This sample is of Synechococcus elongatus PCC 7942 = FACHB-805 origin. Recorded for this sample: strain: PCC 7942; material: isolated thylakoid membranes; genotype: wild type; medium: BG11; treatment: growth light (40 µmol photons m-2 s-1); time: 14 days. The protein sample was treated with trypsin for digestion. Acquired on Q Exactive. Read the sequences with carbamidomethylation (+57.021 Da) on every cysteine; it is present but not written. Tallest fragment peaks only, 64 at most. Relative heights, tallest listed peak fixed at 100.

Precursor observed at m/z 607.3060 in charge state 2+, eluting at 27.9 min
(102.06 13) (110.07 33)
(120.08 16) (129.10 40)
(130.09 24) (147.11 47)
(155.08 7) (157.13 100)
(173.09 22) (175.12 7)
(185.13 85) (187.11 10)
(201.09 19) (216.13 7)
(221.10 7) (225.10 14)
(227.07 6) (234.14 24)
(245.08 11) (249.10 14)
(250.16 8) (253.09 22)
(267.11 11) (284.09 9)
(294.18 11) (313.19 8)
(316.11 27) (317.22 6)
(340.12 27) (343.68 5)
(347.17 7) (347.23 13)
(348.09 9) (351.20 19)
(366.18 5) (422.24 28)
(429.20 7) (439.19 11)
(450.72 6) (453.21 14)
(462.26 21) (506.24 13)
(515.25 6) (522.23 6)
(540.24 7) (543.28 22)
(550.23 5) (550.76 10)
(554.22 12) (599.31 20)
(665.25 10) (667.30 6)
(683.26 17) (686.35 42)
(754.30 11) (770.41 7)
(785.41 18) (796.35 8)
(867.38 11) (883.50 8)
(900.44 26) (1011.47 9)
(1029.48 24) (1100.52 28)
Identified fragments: 147.11 [y1+ +K], 234.14 [y2+ +S], 347.23 [y3+ +L], 462.26 [y4+ +D], 599.31 [y5+ +H], 686.35 [y6+ +S], 343.68 [y6++], 785.41 [y7+ +V], 900.44 [y8+ +D], 450.72 [y8++], 1029.48 [y9+ +E], 515.25 [y9++], 1100.52 [y10+ +A], 550.76 [y10++], 185.13 [b2+ +IA], 429.20 [b4+ +ED], 867.38 [b8+], 129.10 [y1-H2O+], 130.09 [y1-NH3+], 216.13 [y2-H2O+], 1011.47 [y9-H2O+], 506.24 [y9-H2O++], 157.13 [a2+], 173.09 [AE-CO internal], 187.11 [VS internal], 201.09 [AE internal], 225.10 [SH internal], 227.07 [ED-H2O internal], 245.08 [ED internal], 253.09 [HD internal], 316.11 [AED internal], 340.12 [SHD internal], 366.18 [HDL internal], 439.19 [DVSH internal], 453.21 [SHDL internal], 102.06 [imm E], 110.07 [imm H]
Candidate: IAEDVSHDLSK
Certainty: secure
Formula: C51H84N14O20 | Theoretical neutral mass: 1212.5986 Da | Matched intensity: 74% | Cleavages seen: 10 of 10 | Order not shown by the fragments: none